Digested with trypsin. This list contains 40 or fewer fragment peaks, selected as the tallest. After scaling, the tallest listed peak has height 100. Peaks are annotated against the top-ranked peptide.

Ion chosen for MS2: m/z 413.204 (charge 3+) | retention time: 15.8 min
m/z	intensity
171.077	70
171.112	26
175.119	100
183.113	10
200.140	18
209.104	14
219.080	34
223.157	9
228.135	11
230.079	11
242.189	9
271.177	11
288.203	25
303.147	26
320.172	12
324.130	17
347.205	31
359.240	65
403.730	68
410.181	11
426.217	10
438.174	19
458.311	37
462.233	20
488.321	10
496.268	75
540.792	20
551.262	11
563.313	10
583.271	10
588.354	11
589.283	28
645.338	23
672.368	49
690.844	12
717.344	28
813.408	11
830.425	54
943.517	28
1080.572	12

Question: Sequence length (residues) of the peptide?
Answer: 10 residues in total.

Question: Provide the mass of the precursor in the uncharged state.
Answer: Neutral mass: 1236.590 Da; formula: (m/z − 1.00728) × 3.

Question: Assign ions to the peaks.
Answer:
175.119	y1
347.205	y3
462.233	y4
672.368	y6
496.268	y8^2
219.080	a2

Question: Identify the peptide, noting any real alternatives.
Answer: DMYRPLN(+0.98)ATR - very strong

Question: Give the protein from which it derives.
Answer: Titin isoform X1 (LOC101684593, A0A8U0S5D8, Mustela putorius), residues 4145 to 4154 (not unique: other genes encoding it, 2).

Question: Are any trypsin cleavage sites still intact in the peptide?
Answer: There are none.

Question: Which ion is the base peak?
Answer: Identity of m/z 175.119: y1 - the last residue (R), charge 1+.

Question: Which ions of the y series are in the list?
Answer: y1, y3, y4, y6 and y8.